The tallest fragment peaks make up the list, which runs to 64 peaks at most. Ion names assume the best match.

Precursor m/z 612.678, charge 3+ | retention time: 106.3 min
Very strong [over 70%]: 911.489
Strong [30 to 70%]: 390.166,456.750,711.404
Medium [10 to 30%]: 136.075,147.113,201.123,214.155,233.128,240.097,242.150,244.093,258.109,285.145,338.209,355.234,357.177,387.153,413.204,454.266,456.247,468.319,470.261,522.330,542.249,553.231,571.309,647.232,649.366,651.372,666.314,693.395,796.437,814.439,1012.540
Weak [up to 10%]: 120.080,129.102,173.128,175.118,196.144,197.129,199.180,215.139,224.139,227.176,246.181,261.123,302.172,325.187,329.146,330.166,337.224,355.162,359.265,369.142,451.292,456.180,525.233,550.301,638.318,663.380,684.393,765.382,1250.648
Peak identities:
129.10: y1-H2O
136.08: Y immonium
147.11: y1
197.13: int IT-H2O
199.18: int LL-CO
214.16: a2
215.14: int IT
224.14: b2-H2O
227.18: int LL
233.13: int PY-CO
242.15: b2
244.09: int QD
246.18: y2
261.12: int PY
330.17: int DIT
337.22: b3-H2O
338.21: b3-NH3
355.23: b3
357.18: int LQD
359.27: y3
390.17: int PYE
451.29: b4-NH3
456.18: int YEY
456.25: y7^2+
468.32: b4
470.26: int LLQD
522.33: y4
553.23: int PYEY
651.37: y5
666.31: int PYEYL
693.40: b6-H2O
711.40: b6
765.38: int PYEYLV
814.44: y6
911.49: y7
1012.54: y8
Potential peptides:
1. QLLLQDITPYEYLVK (confidence 0.99)
Explained intensity: 65%
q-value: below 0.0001
Organism: Toxoplasma gondii
Precursor neutral mass: 1835.012 Da
Residues whose order the peaks leave open: Q1-L2, Q5-D6

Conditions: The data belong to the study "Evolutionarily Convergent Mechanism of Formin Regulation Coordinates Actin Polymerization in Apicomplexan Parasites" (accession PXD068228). Organism of origin: Toxoplasma gondii ME49. The study asks how formin 1 (FRM1) in Toxoplasma gondii is positioned at the parasite apex and regulated during the switch from intracellular replication to motility. Proteins bound to beads, likely co-purifying with FRM1, were identified by mass spectrometry; this revealed a complex with a protein methyltransferase. The sample: strain: ME49; extract: in-gel tryptic digest. The digestion used trypsin. Data acquired on Orbitrap Eclipse.